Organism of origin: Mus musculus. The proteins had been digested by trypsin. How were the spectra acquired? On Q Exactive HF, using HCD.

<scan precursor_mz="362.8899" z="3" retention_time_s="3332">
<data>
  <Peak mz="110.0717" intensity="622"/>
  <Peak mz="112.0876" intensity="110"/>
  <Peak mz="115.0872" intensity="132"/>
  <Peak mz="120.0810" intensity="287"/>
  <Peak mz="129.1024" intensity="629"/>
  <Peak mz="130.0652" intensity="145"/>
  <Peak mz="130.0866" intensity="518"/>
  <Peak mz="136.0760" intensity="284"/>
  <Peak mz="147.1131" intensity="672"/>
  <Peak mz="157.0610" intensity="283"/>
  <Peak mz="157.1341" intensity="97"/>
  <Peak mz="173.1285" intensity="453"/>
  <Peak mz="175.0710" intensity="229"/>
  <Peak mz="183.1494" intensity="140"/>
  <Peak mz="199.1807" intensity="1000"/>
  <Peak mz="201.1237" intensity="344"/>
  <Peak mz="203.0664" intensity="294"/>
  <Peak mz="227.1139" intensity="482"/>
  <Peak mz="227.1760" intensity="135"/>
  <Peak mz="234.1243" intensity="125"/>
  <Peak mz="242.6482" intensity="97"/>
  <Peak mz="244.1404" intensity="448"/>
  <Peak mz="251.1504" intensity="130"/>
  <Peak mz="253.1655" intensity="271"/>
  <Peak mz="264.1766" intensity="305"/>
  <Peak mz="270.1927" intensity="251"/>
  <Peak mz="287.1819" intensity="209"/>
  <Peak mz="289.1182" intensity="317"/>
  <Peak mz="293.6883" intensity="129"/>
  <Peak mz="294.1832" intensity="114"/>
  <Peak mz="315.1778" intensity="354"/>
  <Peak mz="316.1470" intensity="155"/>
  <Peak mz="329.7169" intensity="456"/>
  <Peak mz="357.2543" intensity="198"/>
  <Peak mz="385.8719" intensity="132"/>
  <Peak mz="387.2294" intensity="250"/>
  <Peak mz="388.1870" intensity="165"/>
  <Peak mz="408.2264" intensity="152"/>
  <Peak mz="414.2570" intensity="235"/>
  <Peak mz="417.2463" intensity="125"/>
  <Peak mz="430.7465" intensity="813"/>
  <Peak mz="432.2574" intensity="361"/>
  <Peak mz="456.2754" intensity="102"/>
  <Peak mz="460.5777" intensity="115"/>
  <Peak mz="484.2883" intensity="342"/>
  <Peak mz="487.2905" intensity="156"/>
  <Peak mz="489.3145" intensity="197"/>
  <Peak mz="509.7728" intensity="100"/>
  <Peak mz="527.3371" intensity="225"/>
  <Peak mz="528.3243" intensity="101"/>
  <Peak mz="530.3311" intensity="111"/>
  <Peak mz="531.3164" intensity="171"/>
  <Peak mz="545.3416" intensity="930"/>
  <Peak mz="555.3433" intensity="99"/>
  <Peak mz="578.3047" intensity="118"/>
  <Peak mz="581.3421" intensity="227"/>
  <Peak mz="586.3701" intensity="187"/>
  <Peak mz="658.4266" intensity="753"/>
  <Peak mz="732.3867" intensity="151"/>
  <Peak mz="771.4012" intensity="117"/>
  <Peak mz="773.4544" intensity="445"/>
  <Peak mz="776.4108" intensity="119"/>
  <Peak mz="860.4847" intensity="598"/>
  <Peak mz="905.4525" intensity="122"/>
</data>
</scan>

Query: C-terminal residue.
Lysine, K.

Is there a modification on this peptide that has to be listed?
None.

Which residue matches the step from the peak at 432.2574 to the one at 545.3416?
The spacing comes out at 113.0842. That corresponds to leucine or isoleucine (L/I), residue mass 113.0841.

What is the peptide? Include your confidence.
LISDIIREK (99%)

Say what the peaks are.
a2 at 199.1807; y4 at 545.3416; y7++ at 430.7465; y5 at 658.4266; y1 at 147.1131; y1-H2O at 129.1024; y7 at 860.4847; y1-NH3 at 130.0866; y5++ at 329.7169; internal IS-CO at 173.1285; y6 at 773.4544; y3 at 432.2574; internal IS at 201.1237; internal SD at 203.0664; internal IR at 270.1927; y6++ at 387.2294; internal SD-CO at 175.0710; y8++ at 487.2905; b2 at 227.1760; imm. R-NH3 at 112.0876

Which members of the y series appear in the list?
y1, y3, y4, y5, y6, y7 and y8.

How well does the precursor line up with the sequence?
The computed m/z is 362.8888; the error is therefore +3.1 ppm.